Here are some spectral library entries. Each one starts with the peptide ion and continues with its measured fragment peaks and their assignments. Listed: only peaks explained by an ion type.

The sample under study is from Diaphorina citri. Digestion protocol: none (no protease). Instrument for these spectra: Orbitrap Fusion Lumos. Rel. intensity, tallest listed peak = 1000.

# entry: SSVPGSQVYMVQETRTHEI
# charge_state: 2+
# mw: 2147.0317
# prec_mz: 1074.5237
      mass  Abundance Annotation
--------------------------------
   110.071        155      Imm-H
   155.081        145    int. PG
   175.071        130         b2
   242.113        240   int. PGS
   256.129        255     b3-H2O
   370.171        758  int. PGSQ
   398.204        114         y3
   469.239        559 int. PGSQV
   625.293         96     b7-H2O
   632.303        214 int. PGSQVY
   655.350        102         y5
   756.400        312         y6
   808.391        124  y13-H2O^2
   885.441        234         y7
   928.948         94  y16-H2O^2
   929.449        172  y16-NH3^2
   937.958        677      y16^2
   938.457       1000    y16^2+i
  1013.500        541         y8
  1112.567        451         y9
  1243.607        466        y10
  1406.672        687        y11
  1505.743        234        y12
  1874.916        118        y16
Certainty: confident

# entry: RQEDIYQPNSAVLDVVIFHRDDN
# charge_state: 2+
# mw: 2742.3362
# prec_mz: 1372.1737
      mass  Abundance Annotation
--------------------------------
   110.071         17      Imm-H
   285.169         17         b2
   414.208         53         b3
   512.209         58     b4-NH3
   529.236        308         b4
   639.240         20     y5-NH3
   642.318         22         b5
   656.272         17         y5
   803.342         18         y6
   805.385         32         b6
   916.414         33         y7
   933.439         73         b7
  1097.534         65     y9-NH3
  1114.563        124         y9
  1191.127         19      b20^2
  1248.643         56      b21^2
  1249.136        112    b21^2+i
  1297.640         33  b22-NH3^2
  1298.136         61 b22-NH3^2+i
  1306.155        172      b22^2
  1306.657        337    b22^2+i
  1363.673        497    p-NH3^2
  1364.173       1000  p-NH3^2+i
  1629.786         81        b14
Certainty: confident

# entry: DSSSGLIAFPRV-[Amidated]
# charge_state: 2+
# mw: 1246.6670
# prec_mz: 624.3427
      mass  Abundance Annotation
--------------------------------
   120.081        181      Imm-F
   175.072        115         a2
   185.056         65     b2-H2O
   203.067        118         b2
   240.134         71 int. SGL-H2O
   258.145         71   int. SGL
   272.088        169     b3-H2O
   345.179         60  int. SSGL
   353.229         91     y3-NH3
   359.119         69     b4-H2O
   370.256        498         y3
   416.142         87     b5-H2O
   434.150         66         b5
   517.326        485         y4
   519.240         72         a6
   529.226         99     b6-H2O
   547.237        154         b6
   588.364       1000         y5
   701.448        706         y6
   814.536        128         y7
   871.555        270         y8
   958.588        148         y9
  1045.623         68        y10
Certainty: confident